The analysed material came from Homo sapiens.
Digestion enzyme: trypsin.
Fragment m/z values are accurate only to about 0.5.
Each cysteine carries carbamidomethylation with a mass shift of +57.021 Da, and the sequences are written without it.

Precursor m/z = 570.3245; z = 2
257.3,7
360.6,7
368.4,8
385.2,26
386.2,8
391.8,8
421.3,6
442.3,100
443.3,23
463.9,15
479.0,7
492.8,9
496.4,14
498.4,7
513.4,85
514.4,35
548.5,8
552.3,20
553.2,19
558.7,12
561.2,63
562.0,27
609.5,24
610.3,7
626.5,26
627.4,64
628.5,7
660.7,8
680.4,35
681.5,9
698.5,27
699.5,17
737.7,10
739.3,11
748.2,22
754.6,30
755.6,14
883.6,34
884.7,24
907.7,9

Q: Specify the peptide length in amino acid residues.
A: Number of residues: 10.

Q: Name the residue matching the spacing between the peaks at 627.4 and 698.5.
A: The gap comes to 71.1. The residue that fits is alanine (A), residue mass 71.0.

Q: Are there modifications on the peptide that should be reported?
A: Yes. What should be reported: acetylation on the N-terminus.

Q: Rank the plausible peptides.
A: (+42.01)-LTEQLAGPLR
Confidence in the match: 90%

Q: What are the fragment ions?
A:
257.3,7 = b2
360.6,7 = ?
368.4,8 = ?
385.2,26 = ?
386.2,8 = ?
391.8,8 = ?
421.3,6 = ?
442.3,100 = y4
443.3,23 = y4 M+1
463.9,15 = ?
479.0,7 = ?
492.8,9 = y9^2
496.4,14 = b4-18 or y5-17
498.4,7 = ?
513.4,85 = y5
514.4,35 = ?
548.5,8 = ?
552.3,20 = ?
553.2,19 = ?
558.7,12 = ?
561.2,63 = parent-18^2
562.0,27 = ?
609.5,24 = b5-18 or y6-17
610.3,7 = ?
626.5,26 = y6
627.4,64 = b5
628.5,7 = b5 M+1
660.7,8 = ?
680.4,35 = b6-18
681.5,9 = ?
698.5,27 = b6
699.5,17 = ?
737.7,10 = ?
739.3,11 = ?
748.2,22 = ?
754.6,30 = y7
755.6,14 = ?
883.6,34 = y8
884.7,24 = y8 M+1
907.7,9 = ?

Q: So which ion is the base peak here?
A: The identity of the m/z 442.3 peak is y4: the last 4 residues (GPLR), charge 1+.

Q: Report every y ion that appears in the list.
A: y4, y5, y6, y7, y8 and y9.

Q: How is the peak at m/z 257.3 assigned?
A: The annotation at m/z 257.3 is b2, which stands for the first 2 residues (LT), charge 1+.